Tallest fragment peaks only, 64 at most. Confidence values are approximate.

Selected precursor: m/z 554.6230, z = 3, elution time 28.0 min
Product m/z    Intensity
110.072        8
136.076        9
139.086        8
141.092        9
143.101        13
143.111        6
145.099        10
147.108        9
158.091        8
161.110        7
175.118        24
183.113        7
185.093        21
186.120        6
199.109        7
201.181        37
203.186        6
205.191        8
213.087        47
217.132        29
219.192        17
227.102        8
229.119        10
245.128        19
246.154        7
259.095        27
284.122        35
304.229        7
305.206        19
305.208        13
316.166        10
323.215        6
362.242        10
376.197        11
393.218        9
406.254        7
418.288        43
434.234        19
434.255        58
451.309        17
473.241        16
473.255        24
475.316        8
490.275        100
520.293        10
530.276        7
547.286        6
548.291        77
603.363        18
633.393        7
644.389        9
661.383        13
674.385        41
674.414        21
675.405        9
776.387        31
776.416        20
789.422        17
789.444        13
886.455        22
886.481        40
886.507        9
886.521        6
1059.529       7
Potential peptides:
  [+304.2054]-ENIDPDALPFAR: 99%
Modifications: an iTRAQ 8-plex tag on the N-terminus; Theoretical neutral mass: 1660.8727 Da; Precursor error: -15.4 ppm; Explained intensity: 59%; Bond coverage: 11 of 11; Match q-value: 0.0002; Precursor neutral mass: 1660.847 Da
Peak annotations:
175.118 y1
246.154 y2
393.218 y3
490.275 y4
603.363 y5
674.385 y6
789.422 y7
886.481 y8
434.255 b1
548.291 b2
661.383 b3
776.416 b4
1059.529 b7
158.091 y1-17
376.197 y3-17
473.255 y4-17
530.276 b2-18
406.254 a1
520.293 a2
633.393 a3
185.093 internal-DP-28
213.087 internal-DP
217.132 internal-PF-28
229.119 internal-ID
245.128 internal-PF
284.122 internal-PDA
316.166 internal-PFA
305.208 whole tag

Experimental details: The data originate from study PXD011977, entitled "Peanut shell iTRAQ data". organism=Arachis hypogaea. Experimental condition: run type: fraction series; material: shell; extract: high-pH reversed-phase peptide fraction; itraq channels: mixed treatment conditions. Proteolysis was carried out with trypsin. The spectra were recorded on TripleTOF 5600.